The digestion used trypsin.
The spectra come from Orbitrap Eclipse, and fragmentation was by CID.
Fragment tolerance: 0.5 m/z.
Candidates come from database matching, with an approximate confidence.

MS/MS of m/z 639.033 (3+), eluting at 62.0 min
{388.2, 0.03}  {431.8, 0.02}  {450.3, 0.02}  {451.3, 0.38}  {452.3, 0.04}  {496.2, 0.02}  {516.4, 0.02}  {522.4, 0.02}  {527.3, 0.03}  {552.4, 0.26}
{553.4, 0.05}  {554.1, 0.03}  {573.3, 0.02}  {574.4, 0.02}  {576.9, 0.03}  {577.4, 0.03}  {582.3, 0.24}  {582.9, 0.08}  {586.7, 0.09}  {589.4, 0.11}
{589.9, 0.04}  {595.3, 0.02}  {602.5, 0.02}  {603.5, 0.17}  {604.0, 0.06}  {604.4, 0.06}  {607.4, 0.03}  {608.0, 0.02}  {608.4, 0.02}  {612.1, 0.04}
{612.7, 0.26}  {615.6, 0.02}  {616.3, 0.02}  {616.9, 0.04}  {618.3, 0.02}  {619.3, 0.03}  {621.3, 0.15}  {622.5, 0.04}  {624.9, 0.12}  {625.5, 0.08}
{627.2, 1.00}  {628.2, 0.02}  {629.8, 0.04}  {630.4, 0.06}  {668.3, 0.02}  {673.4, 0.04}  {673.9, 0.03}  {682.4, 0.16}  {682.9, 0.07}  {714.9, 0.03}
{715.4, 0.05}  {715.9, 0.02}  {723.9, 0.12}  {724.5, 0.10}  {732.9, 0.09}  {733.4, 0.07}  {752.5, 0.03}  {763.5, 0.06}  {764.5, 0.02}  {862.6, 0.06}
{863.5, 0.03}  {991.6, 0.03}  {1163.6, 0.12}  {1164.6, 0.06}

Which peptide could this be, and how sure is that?
IHVVTNVVEGDISTK(tmtpro) [99%]

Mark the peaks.
451.3 y1 | 452.3 y1 M+1 | 527.3 y7++ | 552.4 y2 | 553.4 y2 M+1 | 576.9 y8++ | 582.3 b11++ | 621.3 y3-H2O | 682.4 b13++ | 723.9 b14-H2O++ | 732.9 b14++ | 752.5 y4 | 763.5 b7 | 764.5 b7 M+1 | 862.6 b8 | 863.5 b8 M+1 | 991.6 b9 | 1163.6 b11 | 1164.6 b11 M+1

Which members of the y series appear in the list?
y1, y2, y4, y7 and y8.

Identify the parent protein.
Large ribosomal subunit protein uL4 (rplD, A0A291QEB1), residues 124 to 138.